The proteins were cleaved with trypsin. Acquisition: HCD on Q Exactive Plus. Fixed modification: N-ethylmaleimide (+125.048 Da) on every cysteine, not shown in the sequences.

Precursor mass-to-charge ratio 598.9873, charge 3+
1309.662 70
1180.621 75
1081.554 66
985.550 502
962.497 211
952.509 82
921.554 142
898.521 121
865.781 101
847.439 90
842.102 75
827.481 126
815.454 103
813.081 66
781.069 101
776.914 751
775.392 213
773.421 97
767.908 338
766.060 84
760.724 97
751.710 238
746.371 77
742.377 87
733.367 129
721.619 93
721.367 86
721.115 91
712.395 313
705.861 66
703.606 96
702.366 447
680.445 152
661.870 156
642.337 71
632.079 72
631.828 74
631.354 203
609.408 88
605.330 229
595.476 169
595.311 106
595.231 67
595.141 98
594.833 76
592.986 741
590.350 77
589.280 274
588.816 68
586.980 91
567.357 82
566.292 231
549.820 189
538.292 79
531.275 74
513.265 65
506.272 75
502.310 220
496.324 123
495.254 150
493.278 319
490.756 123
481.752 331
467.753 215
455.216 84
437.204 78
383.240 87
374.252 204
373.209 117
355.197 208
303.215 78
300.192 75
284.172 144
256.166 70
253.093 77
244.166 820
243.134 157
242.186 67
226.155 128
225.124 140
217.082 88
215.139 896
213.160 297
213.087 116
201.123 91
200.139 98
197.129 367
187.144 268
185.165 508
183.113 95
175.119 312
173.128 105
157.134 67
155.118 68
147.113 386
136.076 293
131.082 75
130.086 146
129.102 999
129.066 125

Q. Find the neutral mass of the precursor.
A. 1793.940 Da, which is the difference m/z − 1.00728 multiplied by 3.

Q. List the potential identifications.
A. EIETIKEHIITDEPK
Certainty: 0.99

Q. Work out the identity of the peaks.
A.
147.113,y1
244.166,y2
373.209,y3
589.280,y5
702.366,y6
815.454,y7
952.509,y8
1081.554,y9
605.330,y10^2+
661.870,y11^2+
712.395,y12^2+
776.914,y13^2+
243.134,b2
490.756,b8^2+
129.102,y1-H2O
130.086,y1-NH3
226.155,y2-H2O
355.197,y3-H2O
467.753,y8-H2O^2+
767.908,y13-H2O^2+
225.124,b2-H2O
455.216,b4-H2O
962.497,b8-H2O
481.752,b8-H2O^2+
538.292,b9-H2O^2+
594.833,b10-H2O^2+
215.139,a2
592.986,precursor-H2O^3+
217.082,internal-TD
242.186,internal-IK
493.278,internal-EHII
Likely also present: VLSAM(ox)AIIVHK, 2+, precursor 599.35. Ions: b2 213.160, y2 284.172, b3 300.192, y3 383.240, y4 496.324, y5 609.408, y6 680.445, y7 827.481, y8 898.521, y9 985.550